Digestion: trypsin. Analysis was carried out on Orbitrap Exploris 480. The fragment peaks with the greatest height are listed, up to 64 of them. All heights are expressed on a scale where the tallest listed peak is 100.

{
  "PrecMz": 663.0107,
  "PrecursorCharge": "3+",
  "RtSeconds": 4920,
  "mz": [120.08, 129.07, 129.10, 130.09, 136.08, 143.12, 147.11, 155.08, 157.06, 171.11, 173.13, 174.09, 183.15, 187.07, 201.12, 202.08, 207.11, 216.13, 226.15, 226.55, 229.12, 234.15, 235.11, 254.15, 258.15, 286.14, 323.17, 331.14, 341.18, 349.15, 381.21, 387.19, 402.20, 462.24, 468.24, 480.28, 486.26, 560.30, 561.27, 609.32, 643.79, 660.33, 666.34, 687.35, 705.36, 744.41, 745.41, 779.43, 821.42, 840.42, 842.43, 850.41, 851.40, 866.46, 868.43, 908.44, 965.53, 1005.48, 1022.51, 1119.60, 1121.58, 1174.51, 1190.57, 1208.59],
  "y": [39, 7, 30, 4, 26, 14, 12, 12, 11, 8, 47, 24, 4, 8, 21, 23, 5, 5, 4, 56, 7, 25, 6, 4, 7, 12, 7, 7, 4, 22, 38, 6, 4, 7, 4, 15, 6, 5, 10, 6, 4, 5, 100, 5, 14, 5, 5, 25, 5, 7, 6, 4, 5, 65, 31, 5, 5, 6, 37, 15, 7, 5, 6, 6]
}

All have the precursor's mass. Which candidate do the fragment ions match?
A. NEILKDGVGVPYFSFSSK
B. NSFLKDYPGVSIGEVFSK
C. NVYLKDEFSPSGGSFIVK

B fits best.

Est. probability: 99%
Interpreted peaks: 666.34: y6 | 866.46: y8 | 173.13: int SI-CO | 120.08: F immonium | 381.21: y3 | 1022.51: b9 | 868.43: b7 | 129.10: y1-H2O | 136.08: Y immonium | 779.43: y7 | 234.15: y2 | 174.09: a2 | 202.08: b2 | 349.15: b3 | 201.12: int SI | 1119.60: y11 | 480.28: y4 | 143.12: int IG-CO | 705.36: b6 | 147.11: y1 | 155.08: int PG | 286.14: int GEV | 187.07: int GE | 171.11: int IG | 258.15: int SIG | 229.12: int EV | 840.42: a7 | 331.14: b3-H2O | 462.24: b4 | 1190.57: b11-H2O | 609.32: y5 | 235.11: int SF | 1208.59: b11 | 387.19: int SIGE | 965.53: y9 | 216.13: y2-H2O | 851.40: b7-NH3 | 207.11: int SF-CO | 560.30: y11^2+ | 687.35: b6-H2O | 341.18: int PGVS | 850.41: b7-H2O | 130.09: y1-NH3 | 254.15: int PGV